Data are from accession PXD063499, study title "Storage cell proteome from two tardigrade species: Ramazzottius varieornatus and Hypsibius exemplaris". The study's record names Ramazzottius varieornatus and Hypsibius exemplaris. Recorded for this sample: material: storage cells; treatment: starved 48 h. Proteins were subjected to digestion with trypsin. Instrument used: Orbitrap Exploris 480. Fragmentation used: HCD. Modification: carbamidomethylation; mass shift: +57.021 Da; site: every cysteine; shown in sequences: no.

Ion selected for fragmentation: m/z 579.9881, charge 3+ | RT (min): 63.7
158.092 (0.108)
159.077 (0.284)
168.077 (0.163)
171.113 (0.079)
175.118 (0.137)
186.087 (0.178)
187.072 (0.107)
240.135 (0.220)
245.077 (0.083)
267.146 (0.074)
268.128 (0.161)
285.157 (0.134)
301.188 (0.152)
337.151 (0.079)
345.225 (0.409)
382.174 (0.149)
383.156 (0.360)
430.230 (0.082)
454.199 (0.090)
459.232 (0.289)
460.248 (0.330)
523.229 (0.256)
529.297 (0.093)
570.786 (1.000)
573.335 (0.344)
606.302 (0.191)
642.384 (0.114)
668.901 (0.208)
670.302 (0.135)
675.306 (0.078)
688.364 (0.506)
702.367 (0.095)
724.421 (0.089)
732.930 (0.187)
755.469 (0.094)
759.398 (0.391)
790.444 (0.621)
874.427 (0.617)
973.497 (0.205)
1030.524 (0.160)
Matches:
1) SADQTRPNILIVEGPK	0.99
Chemical formula: C75H128N22O25 | Explained intensity: 21% | From protein: Vigilin (BV898_13613, A0A1W0WA99) | Protein's organism: Hypsibius exemplaris
Marked peaks:
| m/z | ion |
|---|---|
| 301.188 | y(3) |
| 430.230 | y(4) |
| 529.297 | y(5) |
| 642.384 | y(6) |
| 755.469 | y(7) |
| 668.901 | y(12)++ |
| 732.930 | y(13)++ |
| 790.444 | y(14)++ |
| 159.077 | b(2) |
| 724.421 | y(13)-NH3++ |